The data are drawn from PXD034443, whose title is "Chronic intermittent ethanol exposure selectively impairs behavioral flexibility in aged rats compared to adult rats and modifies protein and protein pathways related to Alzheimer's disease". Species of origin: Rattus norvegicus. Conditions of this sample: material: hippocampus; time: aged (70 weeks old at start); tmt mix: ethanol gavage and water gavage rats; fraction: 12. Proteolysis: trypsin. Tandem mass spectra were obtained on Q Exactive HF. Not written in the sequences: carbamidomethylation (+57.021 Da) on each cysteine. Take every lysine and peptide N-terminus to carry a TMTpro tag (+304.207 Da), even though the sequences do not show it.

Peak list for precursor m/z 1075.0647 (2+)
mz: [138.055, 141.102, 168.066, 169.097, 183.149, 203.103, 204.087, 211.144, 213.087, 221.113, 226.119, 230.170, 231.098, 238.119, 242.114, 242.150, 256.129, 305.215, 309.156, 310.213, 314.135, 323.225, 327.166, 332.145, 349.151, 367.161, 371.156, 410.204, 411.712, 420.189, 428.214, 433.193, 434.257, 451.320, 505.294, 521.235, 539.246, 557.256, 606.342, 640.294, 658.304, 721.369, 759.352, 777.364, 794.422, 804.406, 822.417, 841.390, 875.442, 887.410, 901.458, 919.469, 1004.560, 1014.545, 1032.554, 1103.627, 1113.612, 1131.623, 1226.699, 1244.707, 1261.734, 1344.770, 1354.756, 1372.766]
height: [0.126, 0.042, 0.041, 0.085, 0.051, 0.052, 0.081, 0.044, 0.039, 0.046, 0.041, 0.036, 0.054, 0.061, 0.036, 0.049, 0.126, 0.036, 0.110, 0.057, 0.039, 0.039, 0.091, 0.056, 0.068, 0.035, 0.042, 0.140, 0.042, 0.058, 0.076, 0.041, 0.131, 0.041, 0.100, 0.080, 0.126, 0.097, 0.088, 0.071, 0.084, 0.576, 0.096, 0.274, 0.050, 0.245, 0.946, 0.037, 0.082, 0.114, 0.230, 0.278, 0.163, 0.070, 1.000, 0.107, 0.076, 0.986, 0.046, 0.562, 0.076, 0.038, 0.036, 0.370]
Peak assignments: y2 +TT 221.113; y8 777.364; b1 +E 434.257; b2 +A 505.294; b3 +T 606.342; b4 +D 721.369; b5 +T 822.417; b6 +P 919.469; b7 +I 1032.554; b8 +V 1131.623; b9 +I 1244.707; b10 +Q 1372.766; y2-18 203.103; y3-18 332.145; y4-18 433.193; y8-18 759.352; y9-18 887.410; b5-18 804.406; b6-18 901.458; b7-18 1014.545; b8-18 1113.612; b9-18 1226.699; b10-18 1354.756; a5 794.422; a7 1004.560; a8 1103.627; a10 1344.770; int(PA-28) 141.102; int(PA) 169.097; int(PI-28) 183.149; int(PI) 211.144; int(TE-18) 213.087; int(QP) 226.119; int(TE) 231.098; int(PAS-18) 238.119; int(IQ) 242.150; int(PAS) 256.129; int(PIV) 310.213; int(DTP) 314.135; int(PASA) 327.166; int(PASAT) 428.214; int(PASATE) 557.256; tag ion 305.215
Hits:
1) EATDTPIVIQPASATETT 99%
Calculated mass: 2148.1122 Da
Mass error: +1.2 ppm
Matched intensity: 84%
Bond coverage: 11 of 17
Taxon: Rattus norvegicus
Measured neutral mass: 2148.115 Da